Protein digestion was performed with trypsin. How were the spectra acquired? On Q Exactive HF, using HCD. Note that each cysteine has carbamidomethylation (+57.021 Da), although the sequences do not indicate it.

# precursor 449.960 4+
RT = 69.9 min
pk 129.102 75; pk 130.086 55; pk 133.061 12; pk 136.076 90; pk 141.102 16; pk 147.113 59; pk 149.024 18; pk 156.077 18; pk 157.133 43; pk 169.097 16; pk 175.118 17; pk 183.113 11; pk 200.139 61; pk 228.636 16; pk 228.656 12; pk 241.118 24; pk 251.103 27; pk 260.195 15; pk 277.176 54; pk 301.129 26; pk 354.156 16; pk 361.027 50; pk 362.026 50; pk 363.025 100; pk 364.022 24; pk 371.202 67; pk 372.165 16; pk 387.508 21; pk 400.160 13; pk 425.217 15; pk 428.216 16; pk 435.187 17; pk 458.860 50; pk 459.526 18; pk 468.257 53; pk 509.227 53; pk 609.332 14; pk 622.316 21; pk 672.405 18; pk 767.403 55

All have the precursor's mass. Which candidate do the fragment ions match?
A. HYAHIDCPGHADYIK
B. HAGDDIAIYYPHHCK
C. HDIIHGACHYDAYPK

Answer A: HYAHIDCPGHADYIK. A count of matched b and y ions gives 8 for A, 1 for B and 1 for C.

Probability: 99%
Annotated peaks: {"y(1)-H2O": 129.10, "y(1)-NH3": 130.09, "Y immonium": 136.08, "y(1)": 147.11, "y(2)": 260.20, "b(2)": 301.13, "b(3)-H2O": 354.16, "b(3)": 372.17, "b(12)^3": 458.86, "b(4)": 509.23, "y(5)": 609.33, "b(5)": 622.32}